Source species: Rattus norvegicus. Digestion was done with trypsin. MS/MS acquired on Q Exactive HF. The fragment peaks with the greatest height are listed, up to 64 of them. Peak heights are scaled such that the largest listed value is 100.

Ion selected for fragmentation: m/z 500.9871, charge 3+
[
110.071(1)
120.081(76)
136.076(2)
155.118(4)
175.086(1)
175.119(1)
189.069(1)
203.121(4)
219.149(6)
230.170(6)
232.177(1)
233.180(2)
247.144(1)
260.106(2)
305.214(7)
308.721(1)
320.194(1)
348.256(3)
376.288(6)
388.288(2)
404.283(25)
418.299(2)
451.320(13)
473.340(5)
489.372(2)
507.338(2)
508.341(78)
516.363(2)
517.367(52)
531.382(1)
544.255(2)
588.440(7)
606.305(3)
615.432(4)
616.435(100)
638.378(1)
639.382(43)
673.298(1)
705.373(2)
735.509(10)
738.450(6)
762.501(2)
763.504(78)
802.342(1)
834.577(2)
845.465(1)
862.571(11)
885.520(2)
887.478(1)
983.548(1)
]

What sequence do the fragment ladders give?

For precursor m/z 500.9871 and charge 3+: neutral mass 1499.939 Da.

y series, reading in from the C-terminus, initial value water plus a proton (19.018):
y1 451.320: +432.302 = K(+304.21)
y2 508.341: +57.021 = G
y3 639.382: +131.041 = M
y4 738.450: +99.068 = V
y5 885.520: +147.070 = F
From the final y ion to the full peptide (MH+): 615.43 = a gap of unknown composition

Series: b; read from: N-terminus; start: a proton (1.007):
b1 404.283: +403.276 = V with the terminal +304.21
b2 517.367: +113.084 = L/I
b3 616.435: +99.068 = V
b4 763.504: +147.069 = F
b5 862.571: +99.067 = V
Last b ion to whole peptide (MH+, less water): 620.37 = a gap of unknown composition

Sequence matched: (+304.21)-VLVFVMGK(+304.21) (theoretical mass 1499.939 Da). Note that the steps do not separate L from I.

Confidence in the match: very high
Identified fragments:
- imm. F, 120.081
- internal MG, 189.069
- internal VF-CO, 219.149
- internal VF, 247.144
- tag ion, 305.214
- y3²⁺, 320.194
- a1, 376.288
- b1, 404.283
- y1, 451.320
- a2, 489.372
- y2, 508.341
- b2, 517.367
- a3, 588.440
- b3, 616.435
- y3, 639.382
- a4, 735.509
- y4, 738.450
- b4, 763.504
- a5, 834.577
- b5, 862.571
- y5, 885.520